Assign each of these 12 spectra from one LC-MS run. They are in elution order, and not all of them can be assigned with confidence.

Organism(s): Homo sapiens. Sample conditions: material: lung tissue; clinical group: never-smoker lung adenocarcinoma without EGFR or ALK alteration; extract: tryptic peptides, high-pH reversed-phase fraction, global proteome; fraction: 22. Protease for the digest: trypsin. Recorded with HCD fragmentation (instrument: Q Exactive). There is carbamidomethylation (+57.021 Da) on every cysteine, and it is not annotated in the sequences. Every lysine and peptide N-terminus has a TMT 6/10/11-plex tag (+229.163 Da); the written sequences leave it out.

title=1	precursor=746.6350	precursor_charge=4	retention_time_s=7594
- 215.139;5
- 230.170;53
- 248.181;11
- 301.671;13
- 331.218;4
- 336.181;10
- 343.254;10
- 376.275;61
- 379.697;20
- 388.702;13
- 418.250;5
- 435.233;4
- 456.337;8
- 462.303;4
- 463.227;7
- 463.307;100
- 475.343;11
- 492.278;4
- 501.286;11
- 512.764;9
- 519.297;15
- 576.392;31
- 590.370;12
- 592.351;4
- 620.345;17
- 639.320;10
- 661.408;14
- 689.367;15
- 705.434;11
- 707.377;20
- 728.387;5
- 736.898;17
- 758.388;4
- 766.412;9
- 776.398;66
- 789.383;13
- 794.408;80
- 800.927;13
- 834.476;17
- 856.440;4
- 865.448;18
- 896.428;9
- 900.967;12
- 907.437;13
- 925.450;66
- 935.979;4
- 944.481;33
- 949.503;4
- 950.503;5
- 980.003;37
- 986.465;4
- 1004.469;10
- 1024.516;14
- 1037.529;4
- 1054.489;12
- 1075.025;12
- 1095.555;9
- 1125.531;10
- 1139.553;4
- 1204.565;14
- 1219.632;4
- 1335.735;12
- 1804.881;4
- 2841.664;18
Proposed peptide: TSTTSSMVASAEQPRGNVDEELSK isolated at M+1
How sure: almost certain, 99%
Fragment annotation: y2 = 463.307 | b6 = 794.408 | b6-H2O = 776.398 | b7 = 925.450 | y1 = 376.275 | intact tag = 230.170 | y16 2+ = 980.003 | y15 2+ = 944.481 | y3 = 576.392 | b5 = 707.377 | y13 2+ = 865.448 | y11 2+ = 736.898 | b4 = 620.345 | y5 = 834.476 | b5-H2O = 689.367 | b3 = 519.297 | b8 = 1024.516 | b7-H2O = 907.437 | y12 2+ = 800.927 | y14 2+ = 900.967 | b19 2+ = 1075.025 | y4 = 705.434 | b3-H2O = 501.286 | internal-PRGNVD = 639.320 | a6 = 766.412 | b9 = 1095.555 | b2 = 418.250 | y6 M+1 = 950.503 | y11-NH3 2+ = 728.387 | b1 = 331.218 | y13-H2O 2+ = 856.440 | b20 2+ = 1139.553 | a4 = 592.351 | y9 = 1219.632 | y6 = 949.503

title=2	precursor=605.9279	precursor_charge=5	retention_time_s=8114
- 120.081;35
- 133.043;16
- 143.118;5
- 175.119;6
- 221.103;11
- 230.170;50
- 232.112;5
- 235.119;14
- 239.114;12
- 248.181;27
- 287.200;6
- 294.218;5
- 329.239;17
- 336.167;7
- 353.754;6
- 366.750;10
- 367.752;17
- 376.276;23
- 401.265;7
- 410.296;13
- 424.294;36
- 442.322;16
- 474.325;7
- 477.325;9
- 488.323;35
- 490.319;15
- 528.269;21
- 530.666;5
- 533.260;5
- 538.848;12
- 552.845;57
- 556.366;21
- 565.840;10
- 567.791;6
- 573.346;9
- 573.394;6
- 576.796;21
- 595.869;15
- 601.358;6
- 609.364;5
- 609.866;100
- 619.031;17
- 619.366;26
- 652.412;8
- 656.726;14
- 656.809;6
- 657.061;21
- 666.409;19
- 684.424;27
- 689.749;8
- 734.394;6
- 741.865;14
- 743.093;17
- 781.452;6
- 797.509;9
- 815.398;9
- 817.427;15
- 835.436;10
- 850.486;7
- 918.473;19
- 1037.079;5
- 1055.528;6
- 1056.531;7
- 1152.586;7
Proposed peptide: KFIQENIFGICPHM(+15.99)TEDNK isolated at M+1
How sure: more likely than not, 80%
Other possibilities: KFIQENIFGICP(+15.99)HMTEDNK isolated at M+1 (less likely, 5%); other (less likely, 15%)
Fragment annotation for the first candidate: b6 2+ = 609.866 | b5 2+ = 552.845 | intact tag = 230.170 | b3 2+ = 424.294 | b4 2+ = 488.323 | immonium F = 120.081 | y1 = 376.276 | b7 2+ = 666.409 | y6-CH4SO = 918.473 | b2 2+ = 367.752 | immonium C(cam) = 133.043 | y2 = 490.319 | y5-H2O = 817.427 | y5 = 835.436 | y7-CH4SO M+1 = 1056.531 | y8-CH4SO = 1152.586 | y7-CH4SO = 1055.528 | b6-NH3 2+ = 601.358 | y4 = 734.394 | b1 2+ = 294.218

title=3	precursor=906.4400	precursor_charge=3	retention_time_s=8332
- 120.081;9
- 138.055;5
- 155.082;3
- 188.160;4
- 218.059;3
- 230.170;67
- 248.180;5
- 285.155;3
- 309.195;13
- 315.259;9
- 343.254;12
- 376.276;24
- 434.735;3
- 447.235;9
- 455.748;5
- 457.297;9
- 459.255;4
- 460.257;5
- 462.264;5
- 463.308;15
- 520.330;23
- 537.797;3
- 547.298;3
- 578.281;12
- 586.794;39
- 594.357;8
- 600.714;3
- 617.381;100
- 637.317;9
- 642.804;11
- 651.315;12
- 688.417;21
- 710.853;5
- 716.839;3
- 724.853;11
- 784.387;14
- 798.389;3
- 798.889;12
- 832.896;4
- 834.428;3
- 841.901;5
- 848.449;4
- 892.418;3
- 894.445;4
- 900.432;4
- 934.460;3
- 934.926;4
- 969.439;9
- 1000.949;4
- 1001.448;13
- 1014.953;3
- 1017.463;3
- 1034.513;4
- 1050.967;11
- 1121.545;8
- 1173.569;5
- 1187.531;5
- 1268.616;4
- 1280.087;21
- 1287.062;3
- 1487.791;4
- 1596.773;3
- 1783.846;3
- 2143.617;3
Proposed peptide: INHCRFDEFFSEGCAPGSK isolated at M+1
How sure: almost certain, 99%
Fragment annotation: y4 = 617.381 | intact tag = 230.170 | b7 2+ = 586.794 | y1 = 376.276 | y3 = 520.330 | y5 = 688.417 | y2 = 463.308 | y4 2+ = 309.195 | b1 = 343.254 | b8 2+ = 651.315 | b10 2+ M+1 = 798.889 | b7-NH3 2+ = 578.281 | b8-NH3 2+ = 642.804 | b9 2+ = 724.853 | b5-NH3 2+ = 447.235 | immonium F = 120.081 | b2 = 457.297 | a1 = 315.259 | b3 = 594.357 | y9 = 1121.545 | b5 2+ = 455.748 | b11 2+ = 841.901 | y18 2+ = 1187.531 | y6 = 848.449 | y10 = 1268.616 | b13 2+ = 934.926 | y8 = 1034.513 | b11-H2O 2+ = 832.896 | p-NH3 3+ = 900.432 | b10 2+ = 798.389 | b14 2+ = 1014.953 | internal-PG = 155.082 | internal-GC = 218.059

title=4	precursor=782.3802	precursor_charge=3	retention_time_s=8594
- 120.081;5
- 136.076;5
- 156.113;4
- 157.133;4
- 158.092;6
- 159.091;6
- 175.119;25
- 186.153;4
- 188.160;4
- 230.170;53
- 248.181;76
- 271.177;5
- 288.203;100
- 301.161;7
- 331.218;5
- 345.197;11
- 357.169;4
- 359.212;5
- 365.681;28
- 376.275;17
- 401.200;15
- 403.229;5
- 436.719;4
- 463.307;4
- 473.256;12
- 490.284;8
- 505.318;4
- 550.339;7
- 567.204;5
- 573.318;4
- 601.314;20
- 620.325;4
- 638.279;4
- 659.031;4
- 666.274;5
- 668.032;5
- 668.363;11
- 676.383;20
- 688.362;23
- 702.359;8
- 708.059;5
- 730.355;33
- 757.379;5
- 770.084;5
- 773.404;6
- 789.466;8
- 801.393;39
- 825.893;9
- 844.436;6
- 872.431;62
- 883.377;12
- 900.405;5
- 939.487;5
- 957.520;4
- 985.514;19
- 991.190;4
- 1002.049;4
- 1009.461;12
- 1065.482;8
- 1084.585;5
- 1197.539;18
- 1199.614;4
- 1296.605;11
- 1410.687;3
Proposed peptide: DQQEAALVDM(+15.99)VN(-17.03)DGVEDLR
How sure: about even, 40%
Other possibilities: other (about even, 60%)
Fragment annotation: y2 = 288.203 | b6 = 872.431 | intact tag = 230.170 | b5 = 801.393 | b4 = 730.355 | y1 = 175.119 | y6 = 688.362 | b3 = 601.314 | b7 = 985.514 | y11-CH4SO = 1197.539 | y8-NH3 = 883.377 | b2 = 473.256 | y12-CH4SO = 1296.605 | b1 = 345.197 | a4 = 702.359 | a6 = 844.436 | y1-NH3 = 158.092 | a5 = 773.404 | b8 = 1084.585 | y8 = 900.405 | y2-NH3 = 271.177 | y3 = 403.229 | a7 = 957.520 | b9 = 1199.614 | a3 = 573.318

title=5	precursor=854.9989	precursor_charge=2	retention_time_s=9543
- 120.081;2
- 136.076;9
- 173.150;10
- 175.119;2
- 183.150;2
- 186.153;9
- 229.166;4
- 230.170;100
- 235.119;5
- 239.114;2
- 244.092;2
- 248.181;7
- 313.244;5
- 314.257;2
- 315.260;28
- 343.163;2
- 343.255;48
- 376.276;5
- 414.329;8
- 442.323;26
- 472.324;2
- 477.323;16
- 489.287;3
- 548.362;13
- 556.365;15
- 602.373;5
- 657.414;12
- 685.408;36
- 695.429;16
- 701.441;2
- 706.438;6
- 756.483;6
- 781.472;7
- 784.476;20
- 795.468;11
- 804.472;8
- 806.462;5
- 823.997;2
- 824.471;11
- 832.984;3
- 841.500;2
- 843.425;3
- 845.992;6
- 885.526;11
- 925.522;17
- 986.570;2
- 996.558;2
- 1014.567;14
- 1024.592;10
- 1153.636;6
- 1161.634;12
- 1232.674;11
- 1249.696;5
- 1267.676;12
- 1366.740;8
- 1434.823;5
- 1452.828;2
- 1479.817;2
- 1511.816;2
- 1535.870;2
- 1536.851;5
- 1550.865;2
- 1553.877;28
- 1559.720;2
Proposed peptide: LVNEVTEFAKT
How sure: almost certain, 99%
Fragment annotation: intact tag = 230.170 | b1 = 343.255 | b4 = 685.408 | a1 = 315.260 | b2 = 442.323 | b5 = 784.476 | y6 = 925.522 | y2 = 477.323 | y4 = 695.429 | b3 = 556.365 | b7 = 1014.567 | y3 = 548.362 | a4 = 657.414 | b8 = 1161.634 | y9 = 1267.676 | y5 = 824.471 | b6 = 885.526 | b9 = 1232.674 | b10 2+ = 795.468 | y7 = 1024.592 | y10 = 1366.740 | a2 = 414.329 | a5 = 756.483 | y8 = 1153.636 | p-H2O 2+ = 845.992 | y5-H2O = 806.462 | immonium F = 120.081 | internal-VNE = 343.163 | internal-NE = 244.092 | a7 = 986.570 | b7-H2O = 996.558

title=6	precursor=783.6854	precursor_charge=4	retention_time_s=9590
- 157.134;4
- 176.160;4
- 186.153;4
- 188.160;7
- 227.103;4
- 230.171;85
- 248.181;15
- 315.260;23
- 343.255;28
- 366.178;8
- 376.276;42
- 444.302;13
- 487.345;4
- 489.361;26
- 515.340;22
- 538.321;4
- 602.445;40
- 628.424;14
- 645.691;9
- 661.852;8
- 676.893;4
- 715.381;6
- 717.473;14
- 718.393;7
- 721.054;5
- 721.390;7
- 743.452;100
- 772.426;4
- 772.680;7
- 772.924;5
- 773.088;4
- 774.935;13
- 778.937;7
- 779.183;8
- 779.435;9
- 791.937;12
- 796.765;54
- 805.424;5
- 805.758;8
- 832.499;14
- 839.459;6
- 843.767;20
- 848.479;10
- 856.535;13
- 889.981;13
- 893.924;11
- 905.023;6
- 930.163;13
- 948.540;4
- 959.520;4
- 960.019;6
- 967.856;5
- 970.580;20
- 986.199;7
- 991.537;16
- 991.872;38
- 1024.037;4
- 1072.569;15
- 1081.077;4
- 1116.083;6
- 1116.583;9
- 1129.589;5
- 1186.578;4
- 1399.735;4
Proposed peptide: ITALDLNPERTELLSCSRDDLLK isolated at M+1
How sure: almost certain, 99%
Fragment annotation: b5 = 743.452 | intact tag = 230.171 | y18 3+ = 796.765 | y1 = 376.276 | y3 = 602.445 | b1 = 343.255 | y2 = 489.361 | a1 = 315.260 | b3 = 515.340 | b20 3+ = 843.767 | b7 = 970.580 | y16-NH3 2+ = 1072.569 | y5 = 832.499 | y4 = 717.473 | b4 = 628.424 | b6 = 856.535 | b2 = 444.302 | y11 2+ = 774.935 | y22 3+ = 930.163 | y13 2+ = 889.981 | b12 2+ = 791.937 | b13 2+ = 848.479 | y14 3+ = 645.691 | p-NH3 4+ M+1 = 779.435 | b19 3+ M+1 = 805.758 | p-NH3 4+ = 779.183 | y9 2+ = 661.852 | p-H2O 4+ = 778.937 | y16 3+ M+1 = 721.390 | y10 2+ = 718.393 | y12 2+ = 839.459 | y14-NH3 2+ M+1 = 960.019 | b14 2+ = 905.023 | b19 3+ = 805.424 | y16 3+ = 721.054 | y17-NH3 2+ = 1129.589 | y14-NH3 2+ = 959.520 | y16 2+ = 1081.077 | b10 2+ = 676.893 | a3 = 487.345 | b15 2+ = 948.540 | internal-PE = 227.103 | y7 2+ = 538.321 | y15-NH3 2+ = 1024.037

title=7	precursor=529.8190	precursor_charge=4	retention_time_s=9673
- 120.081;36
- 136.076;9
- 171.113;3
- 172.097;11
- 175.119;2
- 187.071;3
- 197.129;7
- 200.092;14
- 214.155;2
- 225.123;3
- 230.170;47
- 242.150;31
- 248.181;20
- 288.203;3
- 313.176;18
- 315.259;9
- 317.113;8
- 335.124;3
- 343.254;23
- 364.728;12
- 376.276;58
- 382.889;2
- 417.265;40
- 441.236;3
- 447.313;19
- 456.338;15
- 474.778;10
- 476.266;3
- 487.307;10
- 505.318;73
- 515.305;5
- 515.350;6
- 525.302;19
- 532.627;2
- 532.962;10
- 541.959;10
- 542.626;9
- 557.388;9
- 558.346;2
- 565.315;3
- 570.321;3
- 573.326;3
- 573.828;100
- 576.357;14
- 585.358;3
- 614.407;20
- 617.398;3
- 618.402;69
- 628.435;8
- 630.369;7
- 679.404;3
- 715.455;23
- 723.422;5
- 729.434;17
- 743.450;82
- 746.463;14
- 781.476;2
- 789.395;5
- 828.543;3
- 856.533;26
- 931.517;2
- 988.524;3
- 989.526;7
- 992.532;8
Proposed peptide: LLTGELLPTDGMIRK isolated at M+1
How sure: almost certain, 99%
Fragment annotation: y8 2+ = 573.828 | b5 = 743.450 | y1 = 376.276 | intact tag = 230.170 | y5 2+ = 417.265 | b6 = 856.533 | a5 = 715.455 | b1 = 343.254 | b4 = 614.407 | y7 2+ = 525.302 | b2 = 456.338 | y6 2+ = 474.778 | b3 = 557.388 | a1 = 315.259 | y3-NH3 = 628.435 | y9 2+ = 630.369 | y2-NH3 = 515.350 | y8-NH3 2+ = 565.315 | internal-GE = 187.071 | a6 = 828.543 | y6-NH3 = 931.517 | y8 3+ = 382.889

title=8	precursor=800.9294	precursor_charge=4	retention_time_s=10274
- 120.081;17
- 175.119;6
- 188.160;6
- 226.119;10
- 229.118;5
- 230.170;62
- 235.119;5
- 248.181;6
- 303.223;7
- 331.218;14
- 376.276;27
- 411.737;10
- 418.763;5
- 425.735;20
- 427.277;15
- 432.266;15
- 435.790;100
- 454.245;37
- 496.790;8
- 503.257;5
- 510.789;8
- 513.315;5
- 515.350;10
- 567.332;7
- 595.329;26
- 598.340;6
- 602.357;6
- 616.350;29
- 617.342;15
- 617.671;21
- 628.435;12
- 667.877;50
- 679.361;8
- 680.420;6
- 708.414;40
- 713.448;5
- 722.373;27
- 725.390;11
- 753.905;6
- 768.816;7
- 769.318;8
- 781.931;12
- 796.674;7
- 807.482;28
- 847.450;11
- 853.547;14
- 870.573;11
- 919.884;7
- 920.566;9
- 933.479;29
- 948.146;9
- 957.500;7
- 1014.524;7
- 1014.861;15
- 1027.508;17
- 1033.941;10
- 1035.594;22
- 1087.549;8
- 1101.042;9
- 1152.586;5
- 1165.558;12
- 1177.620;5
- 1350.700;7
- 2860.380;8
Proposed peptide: TTYLVLDEADRMLDMGFEPQIRK isolated at M+1
How sure: almost certain, 99%
Fragment annotation: y5 2+ = 435.790 | intact tag = 230.170 | y9 2+ = 667.877 | b4 = 708.414 | b14 2+ = 933.479 | b5 = 807.482 | y1 = 376.276 | y16 3+ = 722.373 | b3 = 595.329 | b7 = 1035.594 | y13 3+ M+1 = 617.671 | immonium F = 120.081 | b16 2+ = 1027.508 | y5-NH3 2+ = 427.277 | y13 3+ = 617.342 | b2 = 432.266 | y5-NH3 = 853.547 | b1 = 331.218 | b18 2+ = 1165.558 | y3-NH3 = 628.435 | y11 2+ = 781.931 | y5 = 870.573 | y12 2+ = 847.450 | y10 2+ = 725.390 | internal-PQ = 226.119 | y2-NH3 = 515.350 | b6 = 920.566 | b17 2+ = 1101.042 | y15 3+ = 679.361 | a1 = 303.223 | b10 = 1350.700 | a3 = 567.332 | y8 2+ = 602.357 | a4 = 680.420 | b11 2+ = 753.905 | internal-LD = 229.118

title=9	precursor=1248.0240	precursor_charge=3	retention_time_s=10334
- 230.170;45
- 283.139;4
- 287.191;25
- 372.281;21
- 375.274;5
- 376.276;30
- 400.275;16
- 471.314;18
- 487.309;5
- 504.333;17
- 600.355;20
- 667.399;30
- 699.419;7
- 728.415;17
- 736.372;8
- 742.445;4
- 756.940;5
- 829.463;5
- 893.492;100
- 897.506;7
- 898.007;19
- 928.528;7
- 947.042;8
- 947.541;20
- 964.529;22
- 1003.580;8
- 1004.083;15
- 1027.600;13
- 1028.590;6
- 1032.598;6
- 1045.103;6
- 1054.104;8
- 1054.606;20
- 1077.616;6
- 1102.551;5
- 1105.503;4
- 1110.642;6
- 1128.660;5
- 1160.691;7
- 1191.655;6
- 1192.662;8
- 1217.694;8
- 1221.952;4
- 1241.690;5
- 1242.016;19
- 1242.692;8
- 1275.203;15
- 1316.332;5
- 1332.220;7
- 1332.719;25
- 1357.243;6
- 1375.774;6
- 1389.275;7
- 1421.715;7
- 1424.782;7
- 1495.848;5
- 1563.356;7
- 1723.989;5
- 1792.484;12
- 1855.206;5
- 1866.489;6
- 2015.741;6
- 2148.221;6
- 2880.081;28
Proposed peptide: GIAEQTVVTLRNPNAVLTLVDDNLAPEYQK isolated at M+2
How sure: more likely than not, 80%
Other possibilities: GIAEQTVVTLRN(+0.98)PNAVLTLVDDNLAPEYQK isolated at M+1 (less likely, 10%)
Fragment annotation for the first candidate: y5 = 893.492 | intact tag = 230.170 | y3 = 667.399 | y1 = 376.276 | b23 2+ M+1 = 1332.719 | b1 = 287.191 | y6 = 964.529 | a2 = 372.281 | b16 2+ M+1 = 947.541 | b4 = 600.355 | b18 2+ M+1 = 1054.606 | b15 2+ M+1 = 898.007 | p-NH3 3+ M+1 = 1242.016 | b3 = 471.314 | y2 = 504.333 | b5 = 728.415 | b2 = 400.275 | b22 2+ = 1275.203 | b17 2+ M+1 = 1004.083 | b8 = 1027.600 | b18 2+ = 1054.104 | b16 2+ = 947.042 | b17 2+ = 1003.580 | y8 M+1 = 1192.662 | b21 2+ = 1217.694 | b11 2+ = 699.419 | b15 2+ = 897.506 | b23 2+ = 1332.220 | y10 = 1421.715 | b7 = 928.528 | y7 = 1077.616 | b18-H2O 2+ = 1045.103 | b19 2+ = 1110.642 | y8 = 1191.655 | y22 2+ = 1357.243 | p-NH3 3+ = 1241.690 | y2-NH3 = 487.309 | b9 = 1128.660 | b6 = 829.463 | internal-PNA = 283.139

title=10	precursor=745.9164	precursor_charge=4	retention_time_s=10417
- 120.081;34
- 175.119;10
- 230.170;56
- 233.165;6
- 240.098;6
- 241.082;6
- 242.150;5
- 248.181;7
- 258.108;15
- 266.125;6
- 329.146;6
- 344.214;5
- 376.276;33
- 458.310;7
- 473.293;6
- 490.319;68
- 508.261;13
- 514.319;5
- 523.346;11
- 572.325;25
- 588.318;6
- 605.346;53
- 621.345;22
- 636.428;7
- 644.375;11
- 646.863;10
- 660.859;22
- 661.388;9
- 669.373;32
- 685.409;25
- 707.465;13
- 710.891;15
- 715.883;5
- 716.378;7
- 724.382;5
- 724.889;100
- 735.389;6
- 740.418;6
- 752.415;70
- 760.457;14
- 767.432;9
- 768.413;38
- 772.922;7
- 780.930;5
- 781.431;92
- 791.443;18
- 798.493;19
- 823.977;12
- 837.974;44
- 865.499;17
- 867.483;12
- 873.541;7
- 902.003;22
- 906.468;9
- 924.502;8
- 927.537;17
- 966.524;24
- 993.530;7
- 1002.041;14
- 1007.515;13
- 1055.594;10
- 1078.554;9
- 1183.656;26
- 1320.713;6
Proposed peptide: NLDLLEQQHQLIQEALIFDNK
How sure: almost certain, 99%
Fragment annotation: b10 2+ = 724.889 | b11 2+ = 781.431 | y4 = 752.415 | y2 = 490.319 | intact tag = 230.170 | y3 = 605.346 | b12 2+ = 837.974 | immonium F = 120.081 | y1 = 376.276 | b8 = 1183.656 | b3 = 572.325 | b4 = 685.409 | b14 2+ = 966.524 | b13 2+ = 902.003 | b9 2+ = 660.859 | b5 = 798.493 | b6 = 927.537 | y5 = 865.499 | internal-EQ = 258.108 | b15 2+ = 1002.041 | b7 = 1055.594 | b10-NH3 2+ = 716.378 | b11-NH3 2+ = 772.922 | b15-NH3 2+ = 993.530 | internal-EQ-H2O = 240.098 | y2-NH3 = 473.293 | y3-NH3 = 588.318 | internal-QH = 266.125 | y4-NH3 = 735.389 | b9 = 1320.713 | internal-QEA = 329.146 | internal-QL = 242.150 | b10-H2O 2+ = 715.883 | b1 = 344.214

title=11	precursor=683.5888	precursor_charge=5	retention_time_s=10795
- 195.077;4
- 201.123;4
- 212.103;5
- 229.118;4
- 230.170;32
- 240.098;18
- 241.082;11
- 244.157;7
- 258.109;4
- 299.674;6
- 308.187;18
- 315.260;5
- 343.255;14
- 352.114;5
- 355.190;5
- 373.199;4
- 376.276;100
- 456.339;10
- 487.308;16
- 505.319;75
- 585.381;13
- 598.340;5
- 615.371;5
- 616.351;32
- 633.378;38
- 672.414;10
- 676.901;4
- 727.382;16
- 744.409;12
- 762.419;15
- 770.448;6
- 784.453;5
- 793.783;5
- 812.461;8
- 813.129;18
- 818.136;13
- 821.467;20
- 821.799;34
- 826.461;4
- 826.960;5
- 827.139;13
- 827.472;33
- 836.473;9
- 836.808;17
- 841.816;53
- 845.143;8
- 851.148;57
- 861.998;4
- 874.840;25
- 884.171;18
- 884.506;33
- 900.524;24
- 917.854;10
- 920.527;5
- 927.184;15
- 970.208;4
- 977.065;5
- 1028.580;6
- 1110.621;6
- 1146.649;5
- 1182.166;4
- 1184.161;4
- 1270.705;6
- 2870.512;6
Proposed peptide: LLESLDQLELRVEALREAATAVEQEK isolated at M+2
How sure: almost certain, 99%
Fragment annotation: y1 = 376.276 | y2 = 505.319 | b21 3+ = 851.148 | y3 = 633.378 | b20 3+ = 827.472 | b13 2+ = 884.506 | y3-NH3 = 616.351 | intact tag = 230.170 | b6 = 900.524 | y3-H2O 2+ = 308.187 | b22 3+ = 884.171 | internal-EQ-H2O = 240.098 | y2-H2O = 487.308 | y4 = 762.419 | b23 3+ = 927.184 | b1 = 343.255 | b3 = 585.381 | y4-H2O = 744.409 | b2 = 456.339 | b4 = 672.414 | y2-H2O 2+ = 244.157 | b11 2+ = 770.448 | b7 = 1028.580 | b17-NH3 2+ = 1110.621 | b9 = 1270.705 | y3-H2O = 615.371 | a1 = 315.260 | b19 3+ = 793.783 | y19-NH3 2+ = 1184.161 | y4-NH3 2+ = 373.199 | internal-SL = 201.123 | internal-EQ = 258.109 | internal-LD = 229.118

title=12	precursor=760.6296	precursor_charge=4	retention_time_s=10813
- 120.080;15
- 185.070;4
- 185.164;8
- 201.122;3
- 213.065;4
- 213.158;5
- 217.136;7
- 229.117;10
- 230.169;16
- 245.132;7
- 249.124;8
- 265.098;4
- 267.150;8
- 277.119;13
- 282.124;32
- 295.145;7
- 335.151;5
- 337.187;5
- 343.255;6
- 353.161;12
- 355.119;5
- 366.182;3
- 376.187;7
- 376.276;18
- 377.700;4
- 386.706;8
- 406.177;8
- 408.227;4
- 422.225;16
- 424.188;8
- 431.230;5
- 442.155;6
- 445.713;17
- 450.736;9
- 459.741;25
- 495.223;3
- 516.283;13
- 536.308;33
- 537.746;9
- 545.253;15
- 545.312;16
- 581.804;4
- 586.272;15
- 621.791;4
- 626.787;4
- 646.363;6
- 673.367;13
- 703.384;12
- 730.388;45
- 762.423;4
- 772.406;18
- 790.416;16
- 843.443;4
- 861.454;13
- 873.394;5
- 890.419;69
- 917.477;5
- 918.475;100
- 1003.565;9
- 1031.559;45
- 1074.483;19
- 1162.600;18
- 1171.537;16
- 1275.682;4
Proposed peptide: unidentified